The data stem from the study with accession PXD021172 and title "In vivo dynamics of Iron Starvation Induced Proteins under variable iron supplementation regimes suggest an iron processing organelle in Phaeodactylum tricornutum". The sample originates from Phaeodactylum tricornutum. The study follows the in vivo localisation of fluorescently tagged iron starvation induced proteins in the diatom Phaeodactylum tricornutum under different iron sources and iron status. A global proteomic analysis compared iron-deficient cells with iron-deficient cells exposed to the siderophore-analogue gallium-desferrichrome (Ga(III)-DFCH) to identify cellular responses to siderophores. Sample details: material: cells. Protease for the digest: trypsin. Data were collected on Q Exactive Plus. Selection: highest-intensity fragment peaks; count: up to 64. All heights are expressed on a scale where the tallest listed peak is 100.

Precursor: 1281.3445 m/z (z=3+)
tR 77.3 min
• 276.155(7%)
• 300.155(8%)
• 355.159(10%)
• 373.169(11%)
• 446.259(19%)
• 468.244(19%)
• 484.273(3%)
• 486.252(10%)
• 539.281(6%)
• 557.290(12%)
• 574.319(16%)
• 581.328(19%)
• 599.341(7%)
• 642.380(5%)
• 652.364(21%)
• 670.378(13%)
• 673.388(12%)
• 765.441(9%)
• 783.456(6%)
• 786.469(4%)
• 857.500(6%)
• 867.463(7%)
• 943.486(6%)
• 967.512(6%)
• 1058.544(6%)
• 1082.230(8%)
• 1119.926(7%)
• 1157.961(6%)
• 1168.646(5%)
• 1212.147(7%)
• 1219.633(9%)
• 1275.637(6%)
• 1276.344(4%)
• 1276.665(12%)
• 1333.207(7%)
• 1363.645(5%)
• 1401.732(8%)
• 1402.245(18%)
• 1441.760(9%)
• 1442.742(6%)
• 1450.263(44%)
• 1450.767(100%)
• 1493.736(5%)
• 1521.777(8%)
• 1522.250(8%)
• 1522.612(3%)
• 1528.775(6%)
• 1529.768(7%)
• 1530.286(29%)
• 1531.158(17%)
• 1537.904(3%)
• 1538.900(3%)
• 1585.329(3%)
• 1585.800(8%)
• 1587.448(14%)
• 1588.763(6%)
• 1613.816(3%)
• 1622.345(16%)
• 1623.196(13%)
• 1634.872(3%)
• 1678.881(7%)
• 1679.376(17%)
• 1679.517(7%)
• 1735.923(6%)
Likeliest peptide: SVGELLALC[Carbamidomethyl]PHLESFSYASSRPQLAGTLALVQGLEK (confidence 0.99)
Precursor error: +0.8 ppm; Share of listed intensity explained: 75%; Bond coverage: 18 of 35; Protein: Uncharacterized protein (PHATRDRAFT_54869, B7G685); Precursor neutral mass: 3841.012 Da
Ion assignments:
• 276.155(7%) (y2)
• 300.155(8%) (internal GEL)
• 355.159(10%) (b4-H2O)
• 373.169(11%) (b4)
• 446.259(19%) (y4)
• 468.244(19%) (b5-H2O)
• 484.273(3%) (n/a)
• 486.252(10%) (b5)
• 539.281(6%) (n/a)
• 557.290(12%) (y5-NH3)
• 574.319(16%) (y5)
• 581.328(19%) (b6-H2O)
• 599.341(7%) (b6)
• 642.380(5%) (a7)
• 652.364(21%) (b7-H2O)
• 670.378(13%) (b7)
• 673.388(12%) (y6)
• 765.441(9%) (b8-H2O)
• 783.456(6%) (b8)
• 786.469(4%) (y7)
• 857.500(6%) (y8)
• 867.463(7%) (n/a)
• 943.486(6%) (b9)
• 967.512(6%) (n/a)
• 1058.544(6%) (n/a)
• 1082.230(8%) (n/a)
• 1119.926(7%) (n/a)
• 1157.961(6%) (n/a)
• 1168.646(5%) (y22(2+))
• 1212.147(7%) (y23(2+))
• 1219.633(9%) (n/a)
• 1275.637(6%) (n/a)
• 1276.344(4%) (n/a)
• 1276.665(12%) (y24(2+))
• 1333.207(7%) (y25(2+))
• 1363.645(5%) (n/a)
• 1401.732(8%) (y26(2+))
• 1402.245(18%) (y26(2+)+i)
• 1441.760(9%) (y27-NH3(2+))
• 1442.742(6%) (n/a)
• 1450.263(44%) (y27(2+))
• 1450.767(100%) (y27(2+)+i)
• 1493.736(5%) (n/a)
• 1521.777(8%) (y28-NH3(2+))
• 1522.250(8%) (n/a)
• 1522.612(3%) (n/a)
• 1528.775(6%) (b29(2+))
• 1529.768(7%) (n/a)
• 1530.286(29%) (y28(2+))
• 1531.158(17%) (n/a)
• 1537.904(3%) (y15)
• 1538.900(3%) (y15+i)
• 1585.329(3%) (b30(2+))
• 1585.800(8%) (n/a)
• 1587.448(14%) (n/a)
• 1588.763(6%) (n/a)
• 1613.816(3%) (y30-NH3(2+))
• 1622.345(16%) (y30(2+))
• 1623.196(13%) (n/a)
• 1634.872(3%) (b31(2+))
• 1678.881(7%) (y31(2+))
• 1679.376(17%) (y31(2+)+i)
• 1679.517(7%) (n/a)
• 1735.923(6%) (n/a)